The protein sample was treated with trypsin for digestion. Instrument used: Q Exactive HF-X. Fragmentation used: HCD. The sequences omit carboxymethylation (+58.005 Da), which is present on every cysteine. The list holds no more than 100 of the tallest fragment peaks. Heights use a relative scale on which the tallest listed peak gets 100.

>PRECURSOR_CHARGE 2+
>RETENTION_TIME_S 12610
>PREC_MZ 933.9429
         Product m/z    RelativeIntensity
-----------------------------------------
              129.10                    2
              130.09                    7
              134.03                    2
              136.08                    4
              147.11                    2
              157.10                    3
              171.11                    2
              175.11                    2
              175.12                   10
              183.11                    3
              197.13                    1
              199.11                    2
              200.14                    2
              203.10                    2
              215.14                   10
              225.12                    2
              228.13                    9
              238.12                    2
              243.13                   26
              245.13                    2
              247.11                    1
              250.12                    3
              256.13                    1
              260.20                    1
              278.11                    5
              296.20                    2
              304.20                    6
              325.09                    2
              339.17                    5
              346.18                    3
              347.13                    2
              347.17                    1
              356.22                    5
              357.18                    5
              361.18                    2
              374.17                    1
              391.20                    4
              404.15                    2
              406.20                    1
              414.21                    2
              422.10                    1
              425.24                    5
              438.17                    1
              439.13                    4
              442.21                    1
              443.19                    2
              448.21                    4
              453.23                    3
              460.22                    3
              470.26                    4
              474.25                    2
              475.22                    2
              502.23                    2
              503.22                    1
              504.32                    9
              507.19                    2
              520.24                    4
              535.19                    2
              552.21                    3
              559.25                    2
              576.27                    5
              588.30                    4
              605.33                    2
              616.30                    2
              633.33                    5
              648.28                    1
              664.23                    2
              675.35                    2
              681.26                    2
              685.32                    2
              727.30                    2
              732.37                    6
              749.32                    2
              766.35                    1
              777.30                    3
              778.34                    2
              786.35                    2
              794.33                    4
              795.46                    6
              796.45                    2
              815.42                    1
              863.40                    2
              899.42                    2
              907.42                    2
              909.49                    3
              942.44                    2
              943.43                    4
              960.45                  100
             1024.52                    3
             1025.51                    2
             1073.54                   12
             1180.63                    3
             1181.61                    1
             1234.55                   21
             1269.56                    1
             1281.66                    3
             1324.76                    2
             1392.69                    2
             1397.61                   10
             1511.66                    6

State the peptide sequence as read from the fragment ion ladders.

At charge 2+, a precursor m/z of 933.9429 gives a neutral mass of 1865.871 Da.

Reading the y ions from the C-terminus, with water plus a proton (19.018) as the start:
y1 175.12: +156.10 = R
y ion 448.21: +273.09 = residues not identified by this step
y ion 576.27: +128.06 = Q
y ion 675.35: +99.08 = V
y ion 732.37: +57.02 = G
y ion 863.40: +131.03 = M
y ion 960.45: +97.05 = P
y ion 1073.54: +113.09 = L/I
y ion 1234.55: +161.01 = C(+58.01)
y ion 1397.61: +163.06 = Y
y ion 1511.66: +114.05 = N
From the last y ion to the intact peptide (MH+): 355.22 = residues not identified by this step

b series read N-terminus first; origin at a proton (1.007):
b2 243.13: +242.12 = tentatively E + L/I, or K + N, order unknown
b3 356.22: +113.09 = L/I
b4 470.26: +114.04 = N
b5 633.33: +163.07 = Y
b6 794.33: +161.00 = C(+58.01)
b7 907.42: +113.09 = L/I

These steps get as far as [242.12]LNYCLPMGVQ[273.09]R, leaving the gaps open. Mass does not tell L from I, so L stands for either.

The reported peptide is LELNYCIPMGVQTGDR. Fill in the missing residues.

LE accounts for the 242.12 gap (calc. 242.127).
TGD accounts for the 273.09 gap (calc. 273.096).
Total: 1865.865 Da calculated, 1865.871 Da from the precursor.

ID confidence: 0.99
Peak assignments:
ion	m/z
internal GV-28	129.10
imm Y	136.08
internal GV	157.10
y1	175.12
internal LN-28	200.14
a2	215.14
b2-18	225.12
internal LN	228.13
b2	243.13
internal NY-28	250.12
internal NY	278.11
internal YC	325.09
internal ELN-18	339.17
b3	356.22
internal ELN	357.18
internal LNY	391.20
internal YCI	438.17
internal NYC	439.13
y4	448.21
b4-17	453.23
b4	470.26
internal ELNY	520.24
internal LNYC	552.21
y5-17	559.25
y5	576.27
a5	605.33
b5-17	616.30
b5	633.33
y6	675.35
y7	732.37
a6	766.35
b6-17	777.30
b6	794.33
y8	863.40
b7	907.42
y9-18	942.44
y9-17	943.43
y9	960.45
y10	1073.54
y11	1234.55
y12	1397.61
y13	1511.66